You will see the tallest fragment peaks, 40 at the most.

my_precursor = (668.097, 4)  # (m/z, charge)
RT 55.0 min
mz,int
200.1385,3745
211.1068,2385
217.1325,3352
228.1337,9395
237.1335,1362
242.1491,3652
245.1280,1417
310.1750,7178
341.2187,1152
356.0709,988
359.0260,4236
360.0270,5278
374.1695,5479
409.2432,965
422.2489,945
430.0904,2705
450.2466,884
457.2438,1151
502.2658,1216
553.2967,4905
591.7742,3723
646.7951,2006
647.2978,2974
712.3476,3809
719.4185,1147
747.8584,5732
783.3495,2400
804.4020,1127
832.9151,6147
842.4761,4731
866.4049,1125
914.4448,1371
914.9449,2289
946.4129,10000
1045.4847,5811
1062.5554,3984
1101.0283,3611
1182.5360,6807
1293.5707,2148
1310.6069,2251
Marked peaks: a2 at 200.1385 | b2-NH3 at 211.1068 | int. PF-CO at 217.1325 | b2 at 228.1337 | int. HV at 237.1335 | int. IQ at 242.1491 | int. PF at 245.1280 | y2 at 310.1750 | b3 at 341.2187 | int. PFE at 374.1695 | y3 at 409.2432 | int. AIQH at 450.2466 | int. KPFE at 502.2658 | y5 at 553.2967 | y10++ at 591.7742 | y11-H2O++ at 646.7951 | y11-H2O++ isotope at 647.2978 | y12++ at 712.3476 | y13++ at 747.8584 | y7 at 783.3495 | y14++ at 804.4020 | y15++ at 832.9151 | b7 at 842.4761 | y16++ at 914.4448 | y16++ isotope at 914.9449 | y8 at 946.4129 | y9 at 1045.4847 | b9 at 1062.5554 | y19++ at 1101.0283 | y10 at 1182.5360 | y11-NH3 at 1293.5707 | y11 at 1310.6069
Ranking:
#1 LNIKPFEYGLAIQHVYDDGSVYK, firm
Modified residues: none
Backbone bonds with an ion: 16 of 22
From protein: 60S acidic ribosomal protein P0 (TGGT1_218410, A0A125YFP0)
Residues: 179-201
Observed mass: 2668.359 Da

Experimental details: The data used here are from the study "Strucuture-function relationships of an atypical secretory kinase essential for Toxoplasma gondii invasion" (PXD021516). This one is from Toxoplasma gondii GT1. Toxoplasma gondii tachyzoites with the rhoptry kinase RON13 knocked down were compared with parental parasites. RON4 was immunoprecipitated and analysed by mass spectrometry to study the RON complex. The study aims to show how RON13 affects phosphorylation and invasion. RON4 immunoprecipitate run into SDS-PAGE gel, in-gel trypsin digestion, nanoLC (Easy nLC 1000, C18) on Q Exactive Plus Orbitrap. Protease for the digest: trypsin. The peptides were measured on Q Exactive Plus.